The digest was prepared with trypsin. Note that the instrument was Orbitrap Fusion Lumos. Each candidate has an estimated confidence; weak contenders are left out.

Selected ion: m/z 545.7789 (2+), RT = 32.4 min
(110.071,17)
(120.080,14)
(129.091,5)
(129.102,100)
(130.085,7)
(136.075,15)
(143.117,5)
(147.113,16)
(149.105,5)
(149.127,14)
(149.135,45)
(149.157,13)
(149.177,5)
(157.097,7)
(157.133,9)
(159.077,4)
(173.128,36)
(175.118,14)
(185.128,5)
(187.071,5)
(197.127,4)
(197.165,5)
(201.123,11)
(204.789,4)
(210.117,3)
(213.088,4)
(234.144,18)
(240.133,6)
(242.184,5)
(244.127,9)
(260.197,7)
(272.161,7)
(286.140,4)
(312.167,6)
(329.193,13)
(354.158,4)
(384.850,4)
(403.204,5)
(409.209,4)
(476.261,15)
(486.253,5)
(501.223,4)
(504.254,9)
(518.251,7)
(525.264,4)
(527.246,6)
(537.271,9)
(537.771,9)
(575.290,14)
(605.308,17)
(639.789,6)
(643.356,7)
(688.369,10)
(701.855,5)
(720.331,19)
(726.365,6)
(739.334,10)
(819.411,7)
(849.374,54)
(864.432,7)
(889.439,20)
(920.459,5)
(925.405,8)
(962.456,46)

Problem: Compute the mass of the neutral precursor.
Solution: 1089.543 Da, from (m/z − 1.00728) × 2.

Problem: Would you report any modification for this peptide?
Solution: No modifications to list.

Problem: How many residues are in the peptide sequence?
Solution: It has 9 residues.

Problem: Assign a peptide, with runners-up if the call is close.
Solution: KLEDEFPGR - firm

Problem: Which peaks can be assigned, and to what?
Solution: imm(F) = 120.080; y(1) = 175.118; b(2) = 242.184; y(3)-NH3 = 312.167; y(3) = 329.193; y(4) = 476.261; b(4) = 486.253; parent-NH3++ = 537.271; parent-NH3++ isotope = 537.771; y(5) = 605.308; y(6) = 720.331; y(7) = 849.374; y(8) = 962.456

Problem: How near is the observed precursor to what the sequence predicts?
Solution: Error -2.0 ppm vs. calculated m/z 545.7800.

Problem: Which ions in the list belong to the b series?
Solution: b2 and b4.

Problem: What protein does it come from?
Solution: Selenoprotein W (SELENOW, P63302), residues 25 to 33.

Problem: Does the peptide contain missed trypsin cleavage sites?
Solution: 1 missed: after K1.